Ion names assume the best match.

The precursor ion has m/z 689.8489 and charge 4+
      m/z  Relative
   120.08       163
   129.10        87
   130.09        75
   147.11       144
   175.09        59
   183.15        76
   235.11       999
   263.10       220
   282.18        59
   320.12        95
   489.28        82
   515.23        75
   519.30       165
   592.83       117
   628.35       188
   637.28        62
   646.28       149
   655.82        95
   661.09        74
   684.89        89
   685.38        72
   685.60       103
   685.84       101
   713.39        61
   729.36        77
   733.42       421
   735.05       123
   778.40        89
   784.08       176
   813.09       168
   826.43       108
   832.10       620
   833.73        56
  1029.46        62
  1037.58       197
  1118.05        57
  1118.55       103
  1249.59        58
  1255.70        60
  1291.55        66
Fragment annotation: y1 (147.11), y8 (713.39), y11 (1037.58), y11^2 (519.30), y12^2 (592.83), y13 (1255.70), y13^2 (628.35), y14^2 (684.89), y15^2 (733.42), y15^3 (489.28), y21^3 (735.05), y22^3 (784.08), y23^3 (813.09), y24^3 (832.10), y25^4 (661.09), b2 (263.10), b3 (320.12), b11 (1291.55), b11^2 (646.28), y1-18 (129.10), y1-17 (130.09), b11-18^2 (637.28), a2 (235.11), prec-17^4 (685.60), internal PLA (282.18), immonium F (120.08), prec-17^4 13C (685.84)
Sequence: DFGSFMRPHSEPLAFPARPGGAGNIK (confidence 90%)
Chemical formula: C124H186N36O34S
Error: +0.4 ppm
Intensity explained: 83%
Bonds covered: 12 of 25
Protein match: Heat shock protein beta-7 (HSPB7, Q9UBY9)

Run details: The sample was prepared from Homo sapiens. Fragmentation | HCD.